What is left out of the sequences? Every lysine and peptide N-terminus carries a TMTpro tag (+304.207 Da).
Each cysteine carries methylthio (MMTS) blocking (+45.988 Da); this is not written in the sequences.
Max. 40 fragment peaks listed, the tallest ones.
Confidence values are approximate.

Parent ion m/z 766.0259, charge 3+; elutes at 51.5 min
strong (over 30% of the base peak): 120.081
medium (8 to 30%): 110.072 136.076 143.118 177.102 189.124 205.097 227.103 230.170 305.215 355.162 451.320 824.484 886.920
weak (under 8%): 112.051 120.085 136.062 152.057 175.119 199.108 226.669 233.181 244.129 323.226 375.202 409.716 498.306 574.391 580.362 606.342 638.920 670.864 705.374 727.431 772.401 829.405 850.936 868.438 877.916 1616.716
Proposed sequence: KEESEESDDDMGFGL
Posterior probability: 90%
Elemental formula: C84[13C]14H152N18[15N]4O38S | Monoisotopic mass: 2295.0710 Da | Backbone bonds with an ion: 6 of 14 | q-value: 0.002 | Termini: one end was not made by the enzyme
Explained peaks: 120.081 -> imm(F), 886.920 -> b10 2+, 305.215 -> tag ion, 177.102 -> int GF-CO, 189.124 -> y2, 205.097 -> int GF, 606.342 -> b5 2+, 670.864 -> b6 2+, 375.202 -> y4-H2O, 498.306 -> b3 2+, 705.374 -> b7-H2O 2+, 877.916 -> b10-H2O 2+, 829.405 -> b9 2+

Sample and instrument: The sample material stems from Homo sapiens. Experimental condition: strain: LNCaP; material: nuclear lysate. The protease used was trypsin. Instrument: Orbitrap Exploris 480; fragmentation: HCD.